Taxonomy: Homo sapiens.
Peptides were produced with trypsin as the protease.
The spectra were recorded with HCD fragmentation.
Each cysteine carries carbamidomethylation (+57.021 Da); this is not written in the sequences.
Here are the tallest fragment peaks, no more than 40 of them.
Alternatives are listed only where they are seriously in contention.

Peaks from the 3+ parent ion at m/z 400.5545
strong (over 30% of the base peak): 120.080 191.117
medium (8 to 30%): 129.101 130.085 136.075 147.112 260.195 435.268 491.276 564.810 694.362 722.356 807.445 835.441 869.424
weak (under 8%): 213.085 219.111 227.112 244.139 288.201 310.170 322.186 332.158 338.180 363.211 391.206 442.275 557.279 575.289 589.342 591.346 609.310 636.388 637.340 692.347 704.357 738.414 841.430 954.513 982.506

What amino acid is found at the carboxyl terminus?
That is lysine (K).

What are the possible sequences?
AFSRFPSFLK
Confidence: 99%

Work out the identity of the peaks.
120.080: immonium F; 129.101: y1-H2O; 130.085: y1-NH3; 147.112: y1; 191.117: a2; 219.111: b2; 244.139: SR internal; 260.195: y2; 332.158: FPS internal; 391.206: FSR internal; 491.276: y8++; 564.810: y9++; 591.346: y5; 609.310: b5; 738.414: y6

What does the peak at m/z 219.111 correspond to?
The ion observed at m/z 219.111 is b2. It represents the first 2 residues (AF), charge 1+.